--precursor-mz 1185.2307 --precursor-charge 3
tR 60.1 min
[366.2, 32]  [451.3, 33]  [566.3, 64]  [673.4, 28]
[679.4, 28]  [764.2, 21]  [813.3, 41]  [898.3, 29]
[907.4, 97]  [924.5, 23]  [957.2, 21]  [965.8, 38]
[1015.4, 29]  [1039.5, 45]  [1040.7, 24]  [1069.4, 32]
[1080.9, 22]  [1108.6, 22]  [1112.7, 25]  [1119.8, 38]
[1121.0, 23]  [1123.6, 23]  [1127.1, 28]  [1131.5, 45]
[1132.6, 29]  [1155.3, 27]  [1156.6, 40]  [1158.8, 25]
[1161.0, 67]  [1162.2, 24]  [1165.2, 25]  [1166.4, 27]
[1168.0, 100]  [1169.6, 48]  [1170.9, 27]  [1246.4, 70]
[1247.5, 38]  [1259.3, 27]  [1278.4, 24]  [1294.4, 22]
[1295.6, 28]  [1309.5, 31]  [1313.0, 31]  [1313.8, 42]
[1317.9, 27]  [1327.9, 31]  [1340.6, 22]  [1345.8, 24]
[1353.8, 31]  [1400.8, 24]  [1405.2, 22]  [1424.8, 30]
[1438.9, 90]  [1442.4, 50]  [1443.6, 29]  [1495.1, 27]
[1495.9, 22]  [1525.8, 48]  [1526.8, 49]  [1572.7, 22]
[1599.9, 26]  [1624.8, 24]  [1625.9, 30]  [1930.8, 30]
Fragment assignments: y1 +K[+304.2071] 451.3; y2 +D 566.3; y3 +I 679.4; y5 +NM 924.5; y6 +D 1039.5; y8 +QQ 1295.6; y9 +E 1424.8; y10 +T 1525.8; y11 +V 1624.8; y13²⁺ +AV 898.3; y23²⁺ 1438.9; b8 1131.5; b9 +D 1246.4; b17²⁺ 1015.4; b25²⁺ 1495.1; b19-H3PO4²⁺ 1080.9; b16²⁺ or b17-H3PO4²⁺ 965.8; y6 iso1 1040.7; b8 iso1 1132.6; b9 iso1 1247.5; y10 iso1 1526.8; y11 iso1 1625.9
Proposed peptide: [+304.2071]-GTDVSS[+79.9663]AEDPVESTAVVTEQQDNMIDK[+304.2071], 45%; alternatively [+304.2071]-GTDVS[+79.9663]SAEDPVESTAVVTEQQDNMIDK[+304.2071], 30%; alternatively [+304.2071]-GT[+79.9663]DVSSAEDPVESTAVVTEQQDNMIDK[+304.2071], 10%; alternatively [+304.2071]-GTDVSSAEDPVES[+79.9663]TAVVTEQQDNMIDK[+304.2071], 10%
Too few site-determining ions to place the modification firmly.
Source protein: Cordon-bleu protein-like 1 (Cobll1, Q3UMF0) | Residues: 74-100 | Neutral mass: 3552.670 Da

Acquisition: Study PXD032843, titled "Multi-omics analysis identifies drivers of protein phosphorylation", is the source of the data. The sample was prepared from Mus musculus. The study asks which genetic factors drive protein phosphorylation across genetically diverse mice. Heart, kidney and liver from one male and one female mouse of each of 58 Collaborative Cross strains were profiled for proteins, phosphopeptides and transcripts. Phosphorylation QTL were mapped and mediation analysis identified kinases and other regulators. Each run is a TMT multiplex of many mice. Sample conditions: strain: Collaborative Cross strains (mixed in multiplex); material: kidney; treatment: fasted 6 hours; extract: Fe-NTA phosphopeptide enrichment; multiplexed samples: male and female mice of 58 Collaborative Cross strains plus pooled reference. For digestion, Lys-C was used. The method of fragmentation was CID. The fragment scans are low resolution (about ±0.5 m/z).